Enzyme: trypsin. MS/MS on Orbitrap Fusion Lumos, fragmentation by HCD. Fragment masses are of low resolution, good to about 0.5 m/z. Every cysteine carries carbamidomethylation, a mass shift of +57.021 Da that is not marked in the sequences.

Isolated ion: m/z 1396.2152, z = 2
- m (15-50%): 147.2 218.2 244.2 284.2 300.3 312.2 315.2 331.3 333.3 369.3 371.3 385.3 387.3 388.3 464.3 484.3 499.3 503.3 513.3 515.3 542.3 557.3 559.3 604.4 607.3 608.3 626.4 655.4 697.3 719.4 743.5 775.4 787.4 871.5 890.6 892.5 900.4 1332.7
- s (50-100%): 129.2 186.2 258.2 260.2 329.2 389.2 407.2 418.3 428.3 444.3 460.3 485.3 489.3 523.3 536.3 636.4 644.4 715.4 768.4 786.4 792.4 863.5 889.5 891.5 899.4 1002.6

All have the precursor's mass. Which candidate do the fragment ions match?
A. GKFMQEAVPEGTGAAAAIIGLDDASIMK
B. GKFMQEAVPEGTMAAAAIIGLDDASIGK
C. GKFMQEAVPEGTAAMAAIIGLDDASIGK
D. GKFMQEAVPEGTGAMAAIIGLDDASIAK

Answer D: GKFMQEAVPEGTGAMAAIIGLDDASIAK. How many b and y ions does each candidate match? 8 for A, 6 for B, 6 for C and 15 for D.

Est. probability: 0.90
Fragment ions:
147.2 → y1
218.2 → y2
331.3 → y3
418.3 → y4
489.3 → y5
604.4 → y6
719.4 → y7
889.5 → y9
1002.6 → y10
186.2 → b2
333.3 → b3
464.3 → b4
792.4 → b7
891.5 → b8
1332.7 → b13
129.2 → y1-H2O
315.2 → b3-H2O
775.4 → b7-NH3
890.6 → y9 13C
892.5 → b8 13C